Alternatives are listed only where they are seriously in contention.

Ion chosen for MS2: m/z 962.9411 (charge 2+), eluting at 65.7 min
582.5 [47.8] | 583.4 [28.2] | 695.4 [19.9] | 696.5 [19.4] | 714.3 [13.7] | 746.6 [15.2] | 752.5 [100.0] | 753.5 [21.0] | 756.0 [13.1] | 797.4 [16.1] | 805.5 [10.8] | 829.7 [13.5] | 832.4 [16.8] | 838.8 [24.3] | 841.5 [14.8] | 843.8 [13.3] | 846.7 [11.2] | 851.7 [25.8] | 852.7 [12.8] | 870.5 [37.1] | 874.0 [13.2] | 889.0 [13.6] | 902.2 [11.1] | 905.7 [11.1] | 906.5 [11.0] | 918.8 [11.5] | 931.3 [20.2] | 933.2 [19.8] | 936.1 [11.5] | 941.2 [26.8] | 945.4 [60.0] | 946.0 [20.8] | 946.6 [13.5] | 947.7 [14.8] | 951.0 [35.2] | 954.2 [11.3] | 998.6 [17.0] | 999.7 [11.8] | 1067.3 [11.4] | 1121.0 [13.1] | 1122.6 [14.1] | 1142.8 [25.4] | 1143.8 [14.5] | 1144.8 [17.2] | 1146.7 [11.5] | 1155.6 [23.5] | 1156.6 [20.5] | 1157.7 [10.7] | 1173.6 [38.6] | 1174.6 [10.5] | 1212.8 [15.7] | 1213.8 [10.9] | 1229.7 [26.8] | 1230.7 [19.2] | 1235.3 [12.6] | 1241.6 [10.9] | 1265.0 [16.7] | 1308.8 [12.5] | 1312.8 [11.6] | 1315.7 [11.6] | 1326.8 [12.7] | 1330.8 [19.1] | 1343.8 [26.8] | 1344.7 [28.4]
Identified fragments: 582.5 -> y5; 695.4 -> y6 +I; 752.5 -> y7 +G; 851.7 -> y8 +V; 998.6 -> y9 +F; 1142.8 -> y11 +GS; 1229.7 -> y12 +S; 1330.8 -> y13 +T; 870.5 -> y16²⁺ +FM(ox)D; 1173.6 -> b11; 1343.8 -> b13 +GI; 1155.6 -> b11-H2O; 1326.8 -> b13-NH3; 1212.8 -> b12-H2O or y12-NH3; 954.2 -> parent-H2O²⁺; 753.5 -> y7 M+1; 852.7 -> y8 M+1; 999.7 -> y9 M+1; 1143.8 -> y11 M+1; 1174.6 -> b11 M+1; 1344.7 -> b13 M+1
Candidate: NAFM(ox)DTSGSFVGISNFSK
Posterior probability: 0.99
Molecular formula: C84H125N21O29S
Calculated mass: 1923.8673 Da
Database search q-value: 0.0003
Protein: ABC-type transport system, iron-family permease (CD630_35260, Q181C5)
Residues: 41-58
Taxon: Clostridioides difficile
Precursor neutral mass: 1923.868 Da

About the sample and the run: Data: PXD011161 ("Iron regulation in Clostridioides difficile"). The biological source of the sample is Clostridioides difficile 050-P50-2011. The study examines how Clostridioides difficile adapts to iron limitation and what role the ferric uptake regulator Fur plays, using transcriptomics, proteomics and metabolomics. Wild type and a fur mutant were grown in minimal medium with low (0.2 µM) or high (15 µM) iron and harvested in exponential phase. Experimental condition: material: cells (cytoplasmic proteome); genotype: wild type; treatment: high iron; dose: 15 µM iron; time: exponential growth phase; medium: Clostridium difficile minimal medium (CDMM). Digest: trypsin. Fragmentation by CID; spectra measured on LTQ Orbitrap Elite. Low-resolution MS/MS; allow 0.5 m/z on fragment masses.